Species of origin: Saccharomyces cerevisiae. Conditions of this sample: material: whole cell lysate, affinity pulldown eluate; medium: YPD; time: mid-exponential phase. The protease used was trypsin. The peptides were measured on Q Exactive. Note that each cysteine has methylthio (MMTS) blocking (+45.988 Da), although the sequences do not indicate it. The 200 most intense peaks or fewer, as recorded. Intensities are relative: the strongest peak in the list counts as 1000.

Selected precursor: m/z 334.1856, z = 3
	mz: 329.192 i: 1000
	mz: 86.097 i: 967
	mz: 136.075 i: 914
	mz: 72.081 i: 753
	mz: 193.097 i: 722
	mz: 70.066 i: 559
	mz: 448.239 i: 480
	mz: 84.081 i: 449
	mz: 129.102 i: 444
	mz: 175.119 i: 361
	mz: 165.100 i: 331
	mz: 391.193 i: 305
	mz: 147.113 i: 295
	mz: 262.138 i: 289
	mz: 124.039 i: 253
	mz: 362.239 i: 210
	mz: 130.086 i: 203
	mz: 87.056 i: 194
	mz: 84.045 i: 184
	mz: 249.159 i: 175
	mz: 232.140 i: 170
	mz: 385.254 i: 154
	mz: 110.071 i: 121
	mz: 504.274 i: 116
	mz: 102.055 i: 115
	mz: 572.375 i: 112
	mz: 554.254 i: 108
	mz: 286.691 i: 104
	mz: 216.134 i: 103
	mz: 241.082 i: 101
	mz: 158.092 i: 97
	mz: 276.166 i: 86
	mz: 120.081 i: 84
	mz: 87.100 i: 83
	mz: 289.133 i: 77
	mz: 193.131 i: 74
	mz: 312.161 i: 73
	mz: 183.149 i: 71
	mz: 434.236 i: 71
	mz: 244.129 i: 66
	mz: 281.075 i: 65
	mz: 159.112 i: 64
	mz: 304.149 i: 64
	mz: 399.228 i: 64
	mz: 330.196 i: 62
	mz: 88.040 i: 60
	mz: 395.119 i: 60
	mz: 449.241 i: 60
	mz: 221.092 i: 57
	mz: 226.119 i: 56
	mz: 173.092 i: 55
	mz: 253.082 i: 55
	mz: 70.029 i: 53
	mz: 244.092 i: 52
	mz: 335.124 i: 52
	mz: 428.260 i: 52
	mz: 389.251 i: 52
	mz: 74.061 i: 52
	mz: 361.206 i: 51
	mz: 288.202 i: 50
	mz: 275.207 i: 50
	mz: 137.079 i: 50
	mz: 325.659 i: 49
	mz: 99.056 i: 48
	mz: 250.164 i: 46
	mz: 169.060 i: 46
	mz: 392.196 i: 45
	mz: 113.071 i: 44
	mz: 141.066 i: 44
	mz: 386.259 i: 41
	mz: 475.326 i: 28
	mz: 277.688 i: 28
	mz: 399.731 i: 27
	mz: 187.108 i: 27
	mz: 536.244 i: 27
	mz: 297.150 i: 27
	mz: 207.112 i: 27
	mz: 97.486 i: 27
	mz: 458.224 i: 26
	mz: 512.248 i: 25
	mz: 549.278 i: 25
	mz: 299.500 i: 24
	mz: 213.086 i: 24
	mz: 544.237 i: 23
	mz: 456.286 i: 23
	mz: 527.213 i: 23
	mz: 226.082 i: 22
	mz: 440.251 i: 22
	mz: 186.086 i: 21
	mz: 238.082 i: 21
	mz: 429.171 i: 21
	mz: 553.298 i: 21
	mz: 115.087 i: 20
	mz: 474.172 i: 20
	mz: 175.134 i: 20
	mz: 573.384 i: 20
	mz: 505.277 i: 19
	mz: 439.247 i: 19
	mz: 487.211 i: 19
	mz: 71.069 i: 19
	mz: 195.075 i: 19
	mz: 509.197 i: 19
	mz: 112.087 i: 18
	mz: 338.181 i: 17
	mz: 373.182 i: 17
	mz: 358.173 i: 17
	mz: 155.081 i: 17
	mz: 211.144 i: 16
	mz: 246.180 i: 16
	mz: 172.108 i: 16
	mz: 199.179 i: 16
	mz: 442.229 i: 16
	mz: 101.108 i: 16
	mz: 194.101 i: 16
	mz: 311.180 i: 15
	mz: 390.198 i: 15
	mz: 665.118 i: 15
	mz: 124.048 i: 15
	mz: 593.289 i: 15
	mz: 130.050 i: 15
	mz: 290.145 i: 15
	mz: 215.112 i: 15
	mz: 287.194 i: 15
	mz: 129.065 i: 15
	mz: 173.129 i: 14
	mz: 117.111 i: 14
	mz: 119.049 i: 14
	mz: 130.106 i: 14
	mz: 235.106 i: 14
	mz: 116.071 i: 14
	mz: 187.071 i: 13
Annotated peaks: {"147.11": "y1", "74.06": "y1²⁺", "275.21": "y2", "362.24": "y3", "475.33": "y4", "572.38": "y5", "286.69": "y5²⁺", "186.09": "b2", "429.17": "b4", "129.10": "y1-H2O", "130.09": "y1-NH3", "277.69": "y5-H2O²⁺", "399.23": "y7-H2O²⁺", "169.06": "b2-NH3", "509.20": "b5-NH3", "87.06": "a1", "158.09": "a2", "70.07": "immonium P", "84.05": "immonium E-H2O", "84.08": "immonium K-NH3", "86.10": "immonium L/I", "101.11": "immonium K", "102.06": "immonium E", "71.07": "immonium P M+1", "87.10": "immonium L/I M+1", "130.11": "y1-H2O M+1", "287.19": "y5²⁺ M+1", "399.73": "y7-H2O²⁺ M+1", "573.38": "y5 M+1"}
Proposed sequence: NAENPISKK, probability 99%
PTMs: none | Formula: C42H73N13O15 | Theoretical neutral mass: 999.5349 Da | Precursor error: +0.1 ppm | Backbone bonds with an ion: 6 of 8 | From protein: Vacuolar transporter chaperone complex subunit 4 (VTC4, P47075) | Residues: 567-575 | Observed mass: 999.535 Da | Order not shown by the fragments: N1-A2, E3-N4